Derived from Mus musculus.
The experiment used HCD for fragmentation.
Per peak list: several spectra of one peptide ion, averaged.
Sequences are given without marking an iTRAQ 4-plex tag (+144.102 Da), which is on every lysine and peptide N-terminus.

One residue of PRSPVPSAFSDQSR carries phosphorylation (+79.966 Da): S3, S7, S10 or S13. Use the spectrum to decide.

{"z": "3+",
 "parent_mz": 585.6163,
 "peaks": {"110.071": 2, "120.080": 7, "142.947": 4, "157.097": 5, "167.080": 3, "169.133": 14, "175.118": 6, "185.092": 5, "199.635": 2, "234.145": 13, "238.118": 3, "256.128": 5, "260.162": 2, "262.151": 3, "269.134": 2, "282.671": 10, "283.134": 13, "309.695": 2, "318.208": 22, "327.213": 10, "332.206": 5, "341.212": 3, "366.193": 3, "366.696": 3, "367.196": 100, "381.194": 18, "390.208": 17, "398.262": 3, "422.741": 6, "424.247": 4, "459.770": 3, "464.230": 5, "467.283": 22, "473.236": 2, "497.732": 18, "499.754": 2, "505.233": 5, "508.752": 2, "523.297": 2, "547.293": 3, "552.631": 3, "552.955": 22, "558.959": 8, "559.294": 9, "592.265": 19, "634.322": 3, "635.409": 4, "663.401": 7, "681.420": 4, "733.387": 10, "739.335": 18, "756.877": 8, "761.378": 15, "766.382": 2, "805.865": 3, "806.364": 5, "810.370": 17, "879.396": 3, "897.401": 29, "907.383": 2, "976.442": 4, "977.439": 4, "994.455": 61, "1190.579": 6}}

With the modification at S3, the peptide reads PRS(+79.97)PVPSAFSDQSR. Ion(s) y9++ at 497.732, y8 at 897.401 and y9 at 994.455: match for S3, no match for S7. It is S3, and not S10, that fits y5 at 592.265, y8 at 897.401 and y9 at 994.455. Modification at S3 explains y5 at 592.265, y8 at 897.401 and y9 at 994.455; modification at S13 does not.

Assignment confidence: 99%
Peak identities:
  175.12 y1
  262.15 y2
  390.21 y3
  505.23 y4
  592.27 y5
  739.34 y6
  810.37 y7
  897.40 y8
  994.46 y9
  497.73 y9++
  1190.58 y11
  398.26 b2
  199.64 b2++
  283.13 b3++
  761.38 b5
  381.19 b5++
  473.24 b7++
  508.75 b8++
  879.40 y8-H2O
  976.44 y9-H2O
  467.28 b3-H3PO4
  234.15 b3-H3PO4++
  282.67 b4-H3PO4++
  663.40 b5-H3PO4
  332.21 b5-H3PO4++
  424.25 b7-H3PO4++
  464.23 b7-H2O++
  459.77 b8-H3PO4++
  499.75 b8-H2O++
  634.32 b11-H3PO4++
  733.39 a5
  552.96 p-H3PO4+++
  157.10 int. PS-CO
  167.08 int. PS-H2O
  185.09 int. PS
  238.12 int. PSA-H2O
  256.13 int. PSA
  120.08 imm F
  977.44 y9-H2O 13C